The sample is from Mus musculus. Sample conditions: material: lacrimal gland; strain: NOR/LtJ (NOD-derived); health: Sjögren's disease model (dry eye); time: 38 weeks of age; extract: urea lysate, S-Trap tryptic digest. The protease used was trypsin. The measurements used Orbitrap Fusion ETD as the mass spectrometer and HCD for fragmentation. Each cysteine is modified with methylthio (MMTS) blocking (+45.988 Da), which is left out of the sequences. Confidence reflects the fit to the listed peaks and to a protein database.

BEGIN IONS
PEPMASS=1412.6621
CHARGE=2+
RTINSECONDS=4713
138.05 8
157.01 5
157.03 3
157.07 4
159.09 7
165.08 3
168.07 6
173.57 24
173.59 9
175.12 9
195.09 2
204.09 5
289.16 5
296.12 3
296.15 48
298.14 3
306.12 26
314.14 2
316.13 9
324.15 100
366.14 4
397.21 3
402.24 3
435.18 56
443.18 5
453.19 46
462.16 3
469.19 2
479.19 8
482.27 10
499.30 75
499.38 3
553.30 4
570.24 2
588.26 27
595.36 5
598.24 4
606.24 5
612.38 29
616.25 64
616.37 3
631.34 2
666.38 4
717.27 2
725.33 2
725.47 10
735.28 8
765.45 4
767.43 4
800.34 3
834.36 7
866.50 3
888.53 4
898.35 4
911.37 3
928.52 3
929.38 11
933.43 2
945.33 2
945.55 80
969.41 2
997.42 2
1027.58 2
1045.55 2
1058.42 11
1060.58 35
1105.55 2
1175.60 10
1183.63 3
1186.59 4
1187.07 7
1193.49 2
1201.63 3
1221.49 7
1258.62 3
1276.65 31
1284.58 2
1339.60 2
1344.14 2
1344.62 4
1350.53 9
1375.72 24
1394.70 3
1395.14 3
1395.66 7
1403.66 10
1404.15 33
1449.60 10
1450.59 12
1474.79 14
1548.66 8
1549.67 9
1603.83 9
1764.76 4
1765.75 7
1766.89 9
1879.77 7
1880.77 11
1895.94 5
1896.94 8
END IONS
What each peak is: 175.12 [y1]; 289.16 [y2]; 402.24 [y3]; 499.30 [y4]; 612.38 [y5]; 725.47 [y6]; 888.53 [y7]; 945.55 [y8]; 1060.58 [y9]; 1175.60 [y10]; 1276.65 [y11]; 1375.72 [y12]; 1474.79 [y13]; 1603.83 [y14]; 1766.89 [y15]; 1895.94 [y16]; 1344.14 [y22^2]; 324.15 [b2]; 453.19 [b3]; 616.25 [b4]; 800.34 [b6]; 929.38 [b7]; 1058.42 [b8]; 1221.49 [b9]; 1350.53 [b10]; 1449.60 [b11]; 1548.66 [b12]; 1764.76 [b14]; 1879.77 [b15]; 482.27 [y4-NH3]; 595.36 [y5-NH3]; 928.52 [y8-NH3]; 435.18 [b3-H2O]; 598.24 [b4-H2O]; 911.37 [b7-H2O]; 296.15 [a2]; 588.26 [a4]; 1193.49 [a9]; 1403.66 [precursor-H2O^2]; 1404.15 [precursor-NH3^2]; 314.14 [int. PSE]; 316.13 [int. WE]; 443.18 [int. PSEE]; 479.19 [int. WEY]; 606.24 [int. PSEEY]; 735.28 [int. PSEEYE]; 159.09 [imm(W)]; 1450.59 [b11 iso1]; 1549.67 [b12 iso1]; 1765.75 [b14 iso1]; 1880.77 [b15 iso1]; 1896.94 [y16 iso1]
Proposed sequence: HWEYPSEEYEVVTDDGYILPINR
Certainty: 0.99
Formula: C129H182N30O42
Calculated mass: 2823.3028 Da
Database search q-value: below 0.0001
Precursor neutral mass: 2823.310 Da
Stretches of unproven order: P5-S6